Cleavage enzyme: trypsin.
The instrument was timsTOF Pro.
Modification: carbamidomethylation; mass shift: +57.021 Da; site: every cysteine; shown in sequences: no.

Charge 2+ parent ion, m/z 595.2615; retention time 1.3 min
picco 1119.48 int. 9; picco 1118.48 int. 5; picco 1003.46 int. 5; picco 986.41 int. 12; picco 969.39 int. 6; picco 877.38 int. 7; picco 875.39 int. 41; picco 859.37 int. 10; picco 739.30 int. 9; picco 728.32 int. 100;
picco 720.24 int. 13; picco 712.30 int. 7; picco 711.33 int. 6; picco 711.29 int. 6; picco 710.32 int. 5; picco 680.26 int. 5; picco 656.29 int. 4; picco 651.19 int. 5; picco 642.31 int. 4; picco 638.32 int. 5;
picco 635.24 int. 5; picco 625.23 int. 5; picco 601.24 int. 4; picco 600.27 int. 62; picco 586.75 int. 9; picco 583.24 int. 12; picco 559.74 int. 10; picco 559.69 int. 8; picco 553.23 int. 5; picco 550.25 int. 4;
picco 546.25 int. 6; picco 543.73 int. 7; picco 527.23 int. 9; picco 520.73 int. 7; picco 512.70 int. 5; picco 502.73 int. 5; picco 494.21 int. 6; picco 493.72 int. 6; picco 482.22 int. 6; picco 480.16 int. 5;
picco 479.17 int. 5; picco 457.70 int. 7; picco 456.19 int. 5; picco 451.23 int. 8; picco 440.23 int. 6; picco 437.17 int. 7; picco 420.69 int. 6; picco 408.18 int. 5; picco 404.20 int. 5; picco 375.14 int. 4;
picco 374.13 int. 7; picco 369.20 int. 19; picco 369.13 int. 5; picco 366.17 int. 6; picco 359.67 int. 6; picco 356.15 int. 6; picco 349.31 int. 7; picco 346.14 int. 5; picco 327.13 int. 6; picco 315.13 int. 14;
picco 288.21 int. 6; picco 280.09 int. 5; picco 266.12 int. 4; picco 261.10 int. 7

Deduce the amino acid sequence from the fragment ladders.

The precursor ion (m/z 595.2615, charge 2+) has a neutral mass of 1188.508 Da.

We read the y series from the C-terminus, starting from water plus a proton (19.018):
y(n) 369.20: +350.18 = an open gap
y(n) 440.23: +71.03 = A
y(n) 600.27: +160.04 = C(+57.02)
y(n) 728.32: +128.05 = Q
y(n) 875.39: +147.07 = F
y(n) 1003.46: +128.07 = Q
y(n) 1118.48: +115.02 = D
How far from the last y ion to MH+? 71.04 = A

Result: ADQFQCA[350.18 Da], incomplete where a mass is shown.

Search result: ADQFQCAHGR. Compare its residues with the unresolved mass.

350.18 = HGR (calculated 350.181)
Whole peptide: calculated 1188.509 Da, measured 1188.508.

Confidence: very strong, 99%
Peak annotations: b3 (315.13); y6-NH3^2+ (356.15); y3 (369.20); y4 (440.23); y8-NH3^2+ (493.72); y9^2+ (559.74); y5-NH3 (583.24); parent-NH3^2+ (586.75); y5 (600.27); y6-NH3 (711.29); y6 (728.32); y7 (875.39); y8-NH3 (986.41); y8 (1003.46); y9 (1118.48)